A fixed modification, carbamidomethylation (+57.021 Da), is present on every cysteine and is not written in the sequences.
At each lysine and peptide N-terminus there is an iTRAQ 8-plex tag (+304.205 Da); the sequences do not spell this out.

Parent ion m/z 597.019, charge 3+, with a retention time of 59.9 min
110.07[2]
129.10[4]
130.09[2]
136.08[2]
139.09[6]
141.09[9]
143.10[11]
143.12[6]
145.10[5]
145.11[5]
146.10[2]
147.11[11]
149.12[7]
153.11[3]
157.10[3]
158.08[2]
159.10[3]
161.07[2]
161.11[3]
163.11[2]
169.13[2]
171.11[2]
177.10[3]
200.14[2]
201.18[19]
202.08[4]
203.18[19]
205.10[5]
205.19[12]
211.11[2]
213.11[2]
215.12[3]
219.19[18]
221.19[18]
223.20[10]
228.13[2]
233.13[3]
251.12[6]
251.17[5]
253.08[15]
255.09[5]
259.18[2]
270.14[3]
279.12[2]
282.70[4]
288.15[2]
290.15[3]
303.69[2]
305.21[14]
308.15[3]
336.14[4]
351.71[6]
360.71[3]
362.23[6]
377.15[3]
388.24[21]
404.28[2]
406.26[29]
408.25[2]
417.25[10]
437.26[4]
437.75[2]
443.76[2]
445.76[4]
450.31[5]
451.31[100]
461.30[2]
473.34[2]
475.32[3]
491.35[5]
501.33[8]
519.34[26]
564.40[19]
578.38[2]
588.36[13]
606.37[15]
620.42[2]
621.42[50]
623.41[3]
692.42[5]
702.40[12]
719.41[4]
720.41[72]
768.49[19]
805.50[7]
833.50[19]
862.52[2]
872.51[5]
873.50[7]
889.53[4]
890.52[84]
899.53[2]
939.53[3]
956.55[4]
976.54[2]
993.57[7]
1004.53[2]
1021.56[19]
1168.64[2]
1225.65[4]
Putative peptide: TISNLGMFGIK
Match confidence: almost certain
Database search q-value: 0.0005
Order not shown by the fragments: none
Peak identities: y1 +K = 451.31, y2 +I = 564.40, y2(2+) = 282.70, y3 +G = 621.42, y4 +F = 768.49, y5 +M = 899.53, y6 +G = 956.55, b1 +T = 406.26, b2 +I = 519.34, b3 +S = 606.37, b4 +N = 720.41, b5 +L = 833.50, b6 +G = 890.52, b7 +M = 1021.56, b8 +F = 1168.64, b9 +G = 1225.65, y6-17 = 939.53, b2-18 = 501.33, b3-18 = 588.36, b4-18 = 702.40, b6-18 = 872.51, b6-17 = 873.50, b7-17 = 1004.53, a2 = 491.35, a3 = 578.38, a4 = 692.42, a5 = 805.50, a6 = 862.52, a7 = 993.57, internal LG-28 = 143.12, internal LG = 171.11, internal FG-28 = 177.10, internal NL-28 = 200.14, internal SN = 202.08, internal FG = 205.10, internal NL = 228.13, internal MF-28 = 251.12, internal MF = 279.12, internal GMF = 336.14

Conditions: The sample derives from Sus scrofa domesticus. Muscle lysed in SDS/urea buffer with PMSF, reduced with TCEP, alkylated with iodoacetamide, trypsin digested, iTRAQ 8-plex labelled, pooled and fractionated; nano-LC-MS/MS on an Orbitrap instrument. Protein cleavage by trypsin. How were the spectra acquired? On Orbitrap Fusion, using HCD.